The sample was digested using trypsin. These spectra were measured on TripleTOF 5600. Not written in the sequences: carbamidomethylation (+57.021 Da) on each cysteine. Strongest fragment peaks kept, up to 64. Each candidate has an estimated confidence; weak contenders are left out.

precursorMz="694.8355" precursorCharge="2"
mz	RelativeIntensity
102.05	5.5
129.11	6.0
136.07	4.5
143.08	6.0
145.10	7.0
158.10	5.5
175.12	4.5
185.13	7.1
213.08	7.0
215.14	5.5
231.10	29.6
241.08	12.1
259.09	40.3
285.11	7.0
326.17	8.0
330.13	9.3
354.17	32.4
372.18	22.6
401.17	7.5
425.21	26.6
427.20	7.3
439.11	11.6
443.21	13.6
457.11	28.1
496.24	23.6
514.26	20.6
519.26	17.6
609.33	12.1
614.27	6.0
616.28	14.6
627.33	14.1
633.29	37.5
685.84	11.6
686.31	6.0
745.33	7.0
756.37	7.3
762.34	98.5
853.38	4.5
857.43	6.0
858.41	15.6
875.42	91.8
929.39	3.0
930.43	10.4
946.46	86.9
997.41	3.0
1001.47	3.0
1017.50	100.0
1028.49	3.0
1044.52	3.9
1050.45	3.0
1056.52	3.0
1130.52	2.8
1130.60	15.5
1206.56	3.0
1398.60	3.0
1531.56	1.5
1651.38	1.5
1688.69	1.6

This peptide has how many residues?
A total of 13 residues.

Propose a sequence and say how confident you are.
EEIAAIENGEASR, 99%

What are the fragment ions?
102.05 a1
143.08 int AA
175.12 y1
231.10 a2
241.08 b2-18
259.09 b2
354.17 b3-18
372.18 b3
425.21 b4-18
443.21 b4
496.24 b5-18
514.26 b5
519.26 y5
609.33 b6-18
616.28 y6-17
627.33 b6
633.29 y6
685.84 precursor-18^2
686.31 precursor-17^2
756.37 b7
762.34 y7
853.38 b8-17
857.43 y8-18
858.41 y8-17
875.42 y8
946.46 y9
1017.50 y10
1130.60 y11

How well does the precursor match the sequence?
Computed m/z 694.8362, giving -1.1 ppm error.

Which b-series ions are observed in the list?
b2, b3, b4, b5, b6 and b7.